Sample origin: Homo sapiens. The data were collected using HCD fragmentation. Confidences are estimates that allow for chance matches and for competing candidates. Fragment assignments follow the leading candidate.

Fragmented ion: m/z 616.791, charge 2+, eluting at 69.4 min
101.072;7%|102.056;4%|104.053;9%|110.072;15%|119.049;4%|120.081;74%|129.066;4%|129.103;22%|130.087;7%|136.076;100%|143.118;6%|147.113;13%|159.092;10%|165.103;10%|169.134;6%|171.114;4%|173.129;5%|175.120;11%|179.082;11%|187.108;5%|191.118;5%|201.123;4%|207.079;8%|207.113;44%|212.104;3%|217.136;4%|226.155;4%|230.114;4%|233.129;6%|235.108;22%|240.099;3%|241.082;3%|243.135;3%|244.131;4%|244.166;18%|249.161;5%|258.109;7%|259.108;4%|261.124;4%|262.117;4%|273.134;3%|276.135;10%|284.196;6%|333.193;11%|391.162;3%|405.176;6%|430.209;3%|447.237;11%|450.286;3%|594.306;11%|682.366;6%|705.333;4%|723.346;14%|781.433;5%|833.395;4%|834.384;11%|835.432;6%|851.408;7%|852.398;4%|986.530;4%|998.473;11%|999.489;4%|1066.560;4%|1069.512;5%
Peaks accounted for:
147.113,y1 +K
333.193,y2 +W
447.237,y3 +N
594.306,y4 +F
723.346,y5 +E
851.408,y6 +Q
998.473,y7 +F
1069.512,y8 +A
235.108,b2 +YA
129.103,y1-18
130.087,y1-17
430.209,y3-17
705.333,y5-18
833.395,y6-18
834.384,y6-17
207.113,a2
230.114,internal QE-28
240.099,internal QE-18
258.109,internal QE
262.117,internal FN
276.135,internal FQ
391.162,internal EFN
405.176,internal FQE
101.072,Imm-Q
102.056,Imm-E
120.081,Imm-F
136.076,Imm-Y
159.092,Imm-W
Best candidate: YAFQEFNWK (confidence 99%)
PTMs: none; Organism: Homo sapiens; Residues the ladder does not order: none